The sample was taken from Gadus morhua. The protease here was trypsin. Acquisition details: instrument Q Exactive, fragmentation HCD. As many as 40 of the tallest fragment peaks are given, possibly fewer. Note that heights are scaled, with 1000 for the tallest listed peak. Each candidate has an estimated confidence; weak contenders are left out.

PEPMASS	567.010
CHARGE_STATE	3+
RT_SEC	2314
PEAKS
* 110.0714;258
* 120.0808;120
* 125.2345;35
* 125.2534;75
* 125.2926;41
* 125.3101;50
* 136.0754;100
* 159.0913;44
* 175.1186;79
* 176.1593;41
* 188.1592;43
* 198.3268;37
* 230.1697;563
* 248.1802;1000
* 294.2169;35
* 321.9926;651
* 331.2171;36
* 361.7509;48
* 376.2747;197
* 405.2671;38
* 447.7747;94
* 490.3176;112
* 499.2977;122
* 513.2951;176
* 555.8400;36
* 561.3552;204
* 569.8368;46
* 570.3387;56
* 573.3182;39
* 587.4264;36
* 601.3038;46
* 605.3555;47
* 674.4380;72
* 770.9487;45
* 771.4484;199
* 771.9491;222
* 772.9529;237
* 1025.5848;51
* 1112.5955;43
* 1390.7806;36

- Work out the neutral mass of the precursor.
  Taking the proton mass 1.00728 off the m/z and then multiplying by 3 gives 1698.008 Da.

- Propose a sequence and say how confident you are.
  (+229.16)-K(+229.16)YSGMIANK(+229.16) (confidence 0.99)

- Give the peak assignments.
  [(376.27, "y1"), (490.32, "y2"), (561.36, "y3"), (674.44, "y4"), (1112.60, "y8"), (587.43, "b1"), (294.22, "b1^2"), (447.77, "b4^2"), (1025.58, "b5"), (513.30, "b5^2"), (569.84, "b6^2"), (605.36, "b7^2"), (136.08, "imm(Y)"), (230.17, "whole tag"), (570.34, "b6^2 13C")]

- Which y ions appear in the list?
  y1, y2, y3, y4 and y8.

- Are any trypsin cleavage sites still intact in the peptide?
  1 missed, following K1.